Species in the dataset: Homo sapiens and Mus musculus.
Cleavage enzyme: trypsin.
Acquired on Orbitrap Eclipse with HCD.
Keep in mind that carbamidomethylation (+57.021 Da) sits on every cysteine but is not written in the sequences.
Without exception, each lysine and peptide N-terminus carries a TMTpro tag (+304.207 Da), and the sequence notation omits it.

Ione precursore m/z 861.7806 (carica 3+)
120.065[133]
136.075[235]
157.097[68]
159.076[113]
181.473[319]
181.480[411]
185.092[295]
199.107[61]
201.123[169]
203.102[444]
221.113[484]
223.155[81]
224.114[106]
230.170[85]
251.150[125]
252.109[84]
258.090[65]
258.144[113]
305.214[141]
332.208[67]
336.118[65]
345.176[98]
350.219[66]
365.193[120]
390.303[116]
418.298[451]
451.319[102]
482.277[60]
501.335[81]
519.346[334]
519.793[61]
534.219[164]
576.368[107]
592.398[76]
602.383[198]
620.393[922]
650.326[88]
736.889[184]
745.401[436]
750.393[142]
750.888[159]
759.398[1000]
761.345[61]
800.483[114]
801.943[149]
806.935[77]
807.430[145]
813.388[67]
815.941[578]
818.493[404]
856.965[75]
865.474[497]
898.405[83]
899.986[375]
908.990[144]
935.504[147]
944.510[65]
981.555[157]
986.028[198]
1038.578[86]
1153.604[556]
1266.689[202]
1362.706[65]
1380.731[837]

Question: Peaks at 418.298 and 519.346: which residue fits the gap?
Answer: The peaks are 101.048 apart, matching threonine (T) with residue mass 101.048.

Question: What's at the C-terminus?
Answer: Threonine (T)

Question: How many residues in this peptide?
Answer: Residues: 22.

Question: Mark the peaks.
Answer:
y(1) +T	120.065
y(2) +T	221.113
b(1) +L	418.298
b(2) +T	519.346
b(3) +T	620.393
b(5) +PT	818.493
b(6) +Y	981.555
b(7) +G	1038.578
b(8) +D	1153.604
b(9) +L	1266.689
b(10) +N	1380.731
b(11)^2+ +H	759.398
b(12)^2+ +L	815.941
b(13)^2+ +V	865.474
b(14)^2+ +S	908.990
b(15)^2+ +A	944.510
y(2)-18	203.102
y(13)-18^2+	650.326
b(2)-18	501.335
b(3)-18	602.383
b(5)-18	800.483
b(11)-18^2+	750.393
b(11)-17^2+	750.888
b(12)-18^2+	806.935
b(12)-17^2+	807.430
b(13)-17^2+	856.965
b(14)-18^2+	899.986
b(15)-18^2+	935.504
b(16)-18^2+	986.028
a(1)	390.303
a(3)	592.398
int(GV)	157.097
int(SA)	159.076
int(TP)	199.107
int(VT)	201.123
int(HL-28)	223.155
int(NH-28)	224.114
int(HL)	251.150
int(NH)	252.109
int(VSA)	258.144
int(YGD)	336.118
int(SGVT)	345.176
int(HLV)	350.219
int(LNH)	365.193
int(PTYGD)	534.219
immonium Y	136.075
intact tag	305.214

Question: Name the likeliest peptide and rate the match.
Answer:
- LTTPTYGDLNHLVSATMSGVTT (near certain, 99%)

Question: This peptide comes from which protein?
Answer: Tubulin beta-4A chain (TUBB4A, P04350, Homo sapiens), residues 217 to 238 (not unique: other genes encoding it, 6).

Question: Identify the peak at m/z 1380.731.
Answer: The annotation at m/z 1380.731 is b(10), which stands for the first 10 residues (LTTPTYGDLN), charge 1+.